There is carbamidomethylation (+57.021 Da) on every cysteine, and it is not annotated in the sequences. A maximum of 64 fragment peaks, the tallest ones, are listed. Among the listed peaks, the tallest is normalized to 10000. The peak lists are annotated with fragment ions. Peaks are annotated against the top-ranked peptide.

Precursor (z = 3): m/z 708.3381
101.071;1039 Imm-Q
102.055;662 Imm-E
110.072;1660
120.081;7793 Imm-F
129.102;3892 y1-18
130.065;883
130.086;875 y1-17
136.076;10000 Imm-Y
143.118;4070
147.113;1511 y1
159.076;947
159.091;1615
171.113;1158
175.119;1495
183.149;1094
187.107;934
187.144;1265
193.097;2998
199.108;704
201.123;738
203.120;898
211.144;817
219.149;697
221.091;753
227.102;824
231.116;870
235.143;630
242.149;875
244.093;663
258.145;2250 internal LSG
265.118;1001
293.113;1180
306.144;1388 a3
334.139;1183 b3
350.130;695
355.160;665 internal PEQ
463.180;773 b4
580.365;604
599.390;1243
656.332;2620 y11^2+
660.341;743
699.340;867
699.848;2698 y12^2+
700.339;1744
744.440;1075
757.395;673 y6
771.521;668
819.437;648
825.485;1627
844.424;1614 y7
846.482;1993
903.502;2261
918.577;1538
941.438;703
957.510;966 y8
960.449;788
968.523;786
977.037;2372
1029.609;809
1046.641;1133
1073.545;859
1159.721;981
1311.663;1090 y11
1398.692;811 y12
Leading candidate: (+42.01)-AGYEYVSPEQLSGFDKYK (probable)
Molecular formula: C98H139N21O32
Calculated mass: 2121.9895 Da
Mass error: +1.4 ppm
Explained intensity: 45%
From protein: Ethanolaminephosphotransferase 1 (Selenoi, Q80TA1)
Protein positions: 2-19
Protein's organism: Mus musculus
Observed mass: 2121.992 Da

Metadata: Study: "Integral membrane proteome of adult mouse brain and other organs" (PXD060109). Sample: Mus musculus. Sample details: genotype: wild type; material: lung; extract: integral membrane fraction (carbonate-extracted); time: adult. enzyme=trypsin.